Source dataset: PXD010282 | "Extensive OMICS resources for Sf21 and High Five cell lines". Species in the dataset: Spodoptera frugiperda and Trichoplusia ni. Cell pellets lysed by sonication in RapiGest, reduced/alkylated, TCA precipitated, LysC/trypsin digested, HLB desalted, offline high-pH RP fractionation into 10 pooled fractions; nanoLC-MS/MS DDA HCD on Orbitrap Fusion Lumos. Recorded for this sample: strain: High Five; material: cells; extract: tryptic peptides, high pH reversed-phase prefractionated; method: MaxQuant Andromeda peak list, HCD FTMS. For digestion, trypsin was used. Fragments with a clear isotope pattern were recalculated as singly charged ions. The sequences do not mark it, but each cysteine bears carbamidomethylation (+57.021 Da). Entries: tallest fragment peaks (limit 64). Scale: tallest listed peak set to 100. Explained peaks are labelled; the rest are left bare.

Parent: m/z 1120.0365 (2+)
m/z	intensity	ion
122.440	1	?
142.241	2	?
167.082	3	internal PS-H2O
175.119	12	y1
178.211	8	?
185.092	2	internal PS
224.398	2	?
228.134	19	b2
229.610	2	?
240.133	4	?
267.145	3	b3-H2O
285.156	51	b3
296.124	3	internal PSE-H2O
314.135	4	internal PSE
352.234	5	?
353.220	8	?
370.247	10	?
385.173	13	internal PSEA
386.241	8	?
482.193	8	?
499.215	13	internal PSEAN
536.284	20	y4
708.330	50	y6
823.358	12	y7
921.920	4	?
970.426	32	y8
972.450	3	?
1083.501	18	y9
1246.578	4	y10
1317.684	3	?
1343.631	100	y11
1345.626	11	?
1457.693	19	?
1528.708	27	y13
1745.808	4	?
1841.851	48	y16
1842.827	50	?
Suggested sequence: LNGLPSEANPYLFN(+0.98)GDFVDR
Chance of being right: 0.99
Runners-up: n/a
Formula: C101H147N25O33
Calculated monoisotopic mass: 2238.0593 Da
Intensity explained: 74%
Bonds covered: 12 of 19
Protein match: protein-serine/threonine phosphatase (LOC113504717, A0A7E5WQA3)
Measured neutral mass: 2238.058 Da
Stretches of unproven order: L1-N2, P5-E7, A8-N9, G15-D16, F17-D19